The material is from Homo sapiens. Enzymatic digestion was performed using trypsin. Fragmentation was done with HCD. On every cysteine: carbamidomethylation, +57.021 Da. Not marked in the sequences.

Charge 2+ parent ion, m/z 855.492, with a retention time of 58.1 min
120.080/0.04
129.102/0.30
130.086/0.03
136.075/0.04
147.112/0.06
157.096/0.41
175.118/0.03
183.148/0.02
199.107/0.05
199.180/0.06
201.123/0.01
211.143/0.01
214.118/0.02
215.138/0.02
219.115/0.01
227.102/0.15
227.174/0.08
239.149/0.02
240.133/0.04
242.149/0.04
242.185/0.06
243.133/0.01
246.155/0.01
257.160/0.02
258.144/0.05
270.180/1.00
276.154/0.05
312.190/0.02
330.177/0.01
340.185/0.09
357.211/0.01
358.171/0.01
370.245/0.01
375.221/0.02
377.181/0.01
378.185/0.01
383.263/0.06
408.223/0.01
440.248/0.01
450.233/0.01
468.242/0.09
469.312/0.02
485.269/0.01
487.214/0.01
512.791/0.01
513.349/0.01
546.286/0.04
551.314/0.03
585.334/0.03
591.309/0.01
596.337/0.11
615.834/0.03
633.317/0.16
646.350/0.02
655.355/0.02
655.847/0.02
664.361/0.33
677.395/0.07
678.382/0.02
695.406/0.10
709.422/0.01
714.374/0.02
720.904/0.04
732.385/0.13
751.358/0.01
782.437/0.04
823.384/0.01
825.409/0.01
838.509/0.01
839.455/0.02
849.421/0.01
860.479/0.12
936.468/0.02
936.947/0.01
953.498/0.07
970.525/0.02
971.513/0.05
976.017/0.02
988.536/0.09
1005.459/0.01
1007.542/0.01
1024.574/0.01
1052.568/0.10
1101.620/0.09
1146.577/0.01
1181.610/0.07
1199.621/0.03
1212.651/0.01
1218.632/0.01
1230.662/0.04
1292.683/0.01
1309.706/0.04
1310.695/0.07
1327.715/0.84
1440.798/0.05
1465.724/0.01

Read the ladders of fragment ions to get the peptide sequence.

With m/z 855.492 and charge 2+, the precursor has a neutral mass of 1708.969 Da.

Stepping through the y ions from the C-terminus, beginning from water plus a proton (19.018):
y1 147.112: +128.094 = K
y2 276.154: +129.042 = E
y3 375.221: +99.067 = V
y5 546.286: +171.065 = possibly G + N
y6 633.317: +87.031 = S
y7 732.385: +99.068 = V
y8 860.479: +128.094 = K
y9 988.536: +128.057 = Q
y10 1101.620: +113.084 = L/I
y11 1230.662: +129.042 = E
y12 1327.715: +97.053 = P
y13 1440.798: +113.083 = L/I
Gap from the last y ion to MH+: 269.18 = possibly L/I + R

Reading from the N-terminal end, the b series starts at a proton (1.007):
b? 157.096: +156.089 = possibly R, or G + V
b? 270.180: +113.084 = L/I
b? 383.263: +113.083 = L/I

Sequence with mass gaps: [gap 156.089]LLPELQKVS[gap 171.065]VEK. Read L as L or I.

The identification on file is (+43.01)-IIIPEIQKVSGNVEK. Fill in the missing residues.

The gap of 156.089 is (+43.01)-I, calculated 156.090.
The gap of 171.065 is GN, calculated 171.064.
Its calculated mass is 1708.972 Da, and the precursor gives 1708.969.

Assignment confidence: 0.99
Explained peaks: a1 (129.102); y1-NH3 (130.086); y1 (147.112); b1 (157.096); internal-IP-CO (183.148); internal-PE-CO (199.107); internal-II-CO (199.180); internal-IP (211.143); internal-NV (214.118); internal-EI-CO (215.138); internal-PE (227.102); internal-II (227.174); internal-IQ (242.149); a2 (242.185); internal-EI (243.133); internal-QK (257.160); y2-H2O (258.144); b2 (270.180); y2 (276.154); internal-IPE (340.185); y3-H2O (357.211); internal-VSGN (358.171); internal-IQK (370.245); y3 (375.221); b3 (383.263); internal-PEIQ (468.242); internal-IQKV (469.312); y5 (546.286); y10^2 (551.314); internal-PEIQK (596.337); y11^2 (615.834); y6 (633.317); y12-H2O^2 (655.355); y12-NH3^2 (655.847); y12^2 (664.361); internal-PEIQKV (695.406); y7-H2O (714.374); y13^2 (720.904); y7 (732.385); b14^2 (782.437); y8 (860.479); y9-H2O (970.525); y9-NH3 (971.513); y9 (988.536); y10 (1101.620); y11-H2O (1212.651); y11 (1230.662); y12-H2O (1309.706); y12-NH3 (1310.695); y12 (1327.715); y13 (1440.798)